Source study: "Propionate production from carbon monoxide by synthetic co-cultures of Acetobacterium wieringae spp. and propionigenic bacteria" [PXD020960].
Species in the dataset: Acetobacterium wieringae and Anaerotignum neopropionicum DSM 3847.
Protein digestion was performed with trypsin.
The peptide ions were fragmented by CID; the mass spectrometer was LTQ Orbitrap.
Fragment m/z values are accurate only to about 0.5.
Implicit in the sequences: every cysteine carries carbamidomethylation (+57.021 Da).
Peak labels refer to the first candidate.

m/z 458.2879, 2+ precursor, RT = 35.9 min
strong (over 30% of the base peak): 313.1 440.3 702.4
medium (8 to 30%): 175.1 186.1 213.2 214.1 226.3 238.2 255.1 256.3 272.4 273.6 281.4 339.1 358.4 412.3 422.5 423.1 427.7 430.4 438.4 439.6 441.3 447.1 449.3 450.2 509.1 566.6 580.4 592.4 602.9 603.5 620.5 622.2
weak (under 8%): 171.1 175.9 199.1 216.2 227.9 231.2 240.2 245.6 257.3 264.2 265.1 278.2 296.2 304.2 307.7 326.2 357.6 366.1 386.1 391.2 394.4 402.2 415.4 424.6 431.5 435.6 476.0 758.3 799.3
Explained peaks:
391.2,y3
603.5,y5
702.4,y6
214.1,b2
313.1,b3
412.3,b4
296.2,b3-NH3
186.1,a2
449.3,p-H2O^2
Likeliest peptide: NVVVLPFK, probability 0.95
Monoisotopic mass: 914.5589 Da | Cleavages seen: 4 of 7 | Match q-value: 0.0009 | Precursor neutral mass: 914.561 Da | Order not fixed by the main ion series: N1-V2, P6-K8